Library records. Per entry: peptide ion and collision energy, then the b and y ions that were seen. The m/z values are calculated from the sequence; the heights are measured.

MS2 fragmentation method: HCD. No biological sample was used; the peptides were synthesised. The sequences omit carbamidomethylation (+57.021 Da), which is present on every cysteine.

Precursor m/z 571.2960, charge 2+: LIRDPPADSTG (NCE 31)
	177.087|62 (y2)
	227.175|16 (b2)
	264.119|12 (y3)
	298.182|11 (b5(2+))
	346.708|17 (b6(2+))
	382.227|9 (b7(2+))
	383.277|10 (b3)
	439.740|42 (b8(2+))
	483.256|30 (b9(2+))
	498.303|51 (b4)
	533.780|6 (b10(2+))
	595.356|23 (b5)
	644.289|16 (y7)
	763.446|54 (b7)
	878.473|100 (b8)
	915.417|29 (y9)
	965.505|53 (b9)

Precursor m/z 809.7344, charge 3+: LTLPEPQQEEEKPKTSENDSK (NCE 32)
	147.113|5 (y1)
	215.139|20 (b2)
	234.145|17 (y2)
	349.172|3 (y3)
	463.215|5 (y4)
	503.246|3 (y9(2+))
	592.257|3 (y5)
	679.289|7 (y6)
	760.857|3 (y13(2+))
	780.337|8 (y7)
	824.887|7 (y14(2+))
	888.916|3 (y15(2+))
	908.432|2 (y8)
	937.442|100 (y16(2+))
	1001.964|5 (y17(2+))
	1005.485|36 (y9)
	1050.490|36 (y18(2+))
	1107.032|4 (y19(2+))
	1133.580|8 (y10)
	1262.622|5 (y11)
	1391.665|5 (y12)
	1520.708|3 (y13)
	1648.766|2 (y14)
	1873.877|3 (y16)

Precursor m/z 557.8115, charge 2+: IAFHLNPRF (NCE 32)
	166.086|24 (y1)
	185.128|28 (b2)
	392.217|100 (y6(2+))
	465.751|35 (y7(2+))
	469.256|26 (b4)
	501.269|27 (y8(2+))
	533.283|26 (y4)
	646.367|63 (y5)
	783.426|54 (y6)
	930.494|44 (y7)

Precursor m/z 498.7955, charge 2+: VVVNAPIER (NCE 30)
	175.119|5 (y1)
	199.144|51 (b2)
	298.213|4 (b3)
	514.298|36 (y4)
	585.336|17 (y5)
	699.378|58 (y6)
	798.447|100 (y7)
	897.515|5 (y8)

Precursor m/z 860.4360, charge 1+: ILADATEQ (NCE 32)
	147.076|90 (y1)
	227.175|100 (b2)
	276.119|51 (y2)
	298.213|30 (b3)
	377.167|50 (y3)
	413.239|68 (b4)
	448.204|15 (y4)
	484.277|28 (b5)
	585.324|12 (b6)
	634.268|13 (y6)

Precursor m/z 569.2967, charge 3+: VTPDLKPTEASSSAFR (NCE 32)
	175.119|5 (y1)
	201.123|47 (b2)
	284.148|2 (y5(2+))
	298.176|3 (b3)
	322.187|4 (y2)
	327.664|2 (y6(2+))
	393.224|10 (y3)
	480.257|24 (y4)
	526.754|19 (y10(2+))
	567.289|32 (y5)
	590.801|19 (y11(2+))
	647.344|18 (y12(2+))
	654.321|35 (y6)
	704.857|16 (y13(2+))
	725.358|21 (y7)
	753.383|55 (y14(2+))
	803.907|3 (y15(2+))
	854.400|7 (y8)
	955.448|6 (y9)
	1052.501|100 (y10)
	1180.596|3 (y11)

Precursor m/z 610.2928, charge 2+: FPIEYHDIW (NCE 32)
	205.097|60 (y1)
	245.128|31 (b2)
	318.181|20 (y2)
	358.213|5 (b3)
	394.192|18 (b6(2+))
	451.706|100 (b7(2+))
	487.255|10 (b4)
	508.248|4 (b8(2+))
	536.759|41 (y8(2+))
	570.267|16 (y4)
	650.318|7 (b5)
	733.330|14 (y5)
	787.377|8 (b6)
	862.373|23 (y6)
	902.404|56 (b7)
	975.457|26 (y7)
	1015.488|12 (b8)
	1072.510|14 (y8)

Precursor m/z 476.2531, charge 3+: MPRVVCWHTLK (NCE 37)
	147.113|100 (y1)
	193.104|9 (b3(2+))
	249.655|9 (y4(2+))
	260.197|32 (y2)
	292.173|4 (b5(2+))
	361.245|57 (y3)
	372.188|4 (b6(2+))
	385.202|30 (b3)
	484.270|33 (b4)
	498.303|38 (y4)
	533.757|16 (b8(2+))
	583.338|42 (b5)
	599.829|3 (y9(2+))
	640.823|9 (b10(2+))
	648.356|77 (y10(2+))
	684.383|15 (y5)
	743.369|32 (b6)
	844.413|14 (y6)
	929.448|37 (b7)
	943.482|4 (y7)
	1042.550|4 (y8)

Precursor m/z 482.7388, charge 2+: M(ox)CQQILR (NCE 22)
	175.119|64 (y1)
	288.203|72 (y2)
	308.073|56 (b2)
	329.206|2 (y5(2+))
	401.287|41 (y3)
	409.221|10 (y6(2+))
	436.132|23 (b3)
	529.346|64 (y4)
	564.190|22 (b4)
	657.404|100 (y5)
	677.275|28 (b5)
	790.359|17 (b6)
	817.435|28 (y6)

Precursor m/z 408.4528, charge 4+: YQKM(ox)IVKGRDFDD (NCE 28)
	134.045|39 (y1)
	249.072|4 (y2)
	292.129|11 (b2)
	340.675|2 (b5(2+))
	412.557|20 (b10(3+))
	420.224|4 (b3)
	426.696|2 (y7(2+))
	447.227|4 (y11(3+))
	461.580|8 (b11(3+))
	489.914|2 (y12(3+))
	499.922|100 (b12(3+))
	532.772|2 (y9(2+))
	567.260|3 (b4)
	606.290|2 (y10(2+))
	618.332|3 (b10(2+))
	680.344|3 (b5)
	724.290|4 (y6)
	852.385|3 (y7)

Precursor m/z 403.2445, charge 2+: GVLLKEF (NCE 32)
	157.097|41 (b2)
	166.086|12 (y1)
	270.181|13 (b3)
	295.129|8 (y2)
	325.200|7 (y5(2+))
	423.224|100 (y3)
	536.308|42 (y4)
	649.392|23 (y5)

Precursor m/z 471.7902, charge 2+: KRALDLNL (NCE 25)
	132.102|20 (y1)
	246.145|38 (y2)
	285.203|3 (b2)
	292.679|4 (b5(2+))
	349.221|17 (b6(2+))
	359.229|13 (y3)
	406.243|100 (b7(2+))
	469.325|11 (b4)
	584.352|44 (b5)
	697.436|60 (b6)
	811.478|32 (b7)
	814.478|3 (y7)

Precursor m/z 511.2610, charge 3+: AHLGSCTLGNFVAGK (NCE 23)
	147.113|2 (y1)
	204.134|7 (y2)
	209.103|3 (b2)
	275.171|12 (y3)
	313.639|2 (b6(2+))
	318.179|2 (y6(2+))
	322.187|2 (b3)
	346.690|1 (y7(2+))
	364.163|12 (b7(2+))
	374.240|9 (y4)
	403.232|8 (y8(2+))
	420.705|4 (b8(2+))
	449.216|2 (b9(2+))
	453.756|2 (y9(2+))
	466.241|3 (b5)
	506.237|2 (b10(2+))
	521.308|8 (y5)
	579.772|6 (b11(2+))
	626.271|8 (b6)
	635.351|13 (y6)
	692.373|100 (y7)
	727.319|38 (b7)
	805.457|21 (y8)
	840.403|3 (b8)
	897.425|2 (b9)
	906.504|5 (y9)
	1011.468|1 (b10)
	1158.536|1 (b11)

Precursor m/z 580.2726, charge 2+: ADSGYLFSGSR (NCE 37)
	175.119|14 (y1)
	187.071|29 (b2)
	262.151|3 (y2)
	274.103|3 (b3)
	319.172|13 (y3)
	331.125|4 (b4)
	406.204|47 (y4)
	494.188|3 (b5)
	553.273|100 (y5)
	666.357|93 (y6)
	829.420|24 (y7)
	886.442|26 (y8)
	973.474|26 (y9)
	1088.501|3 (y10)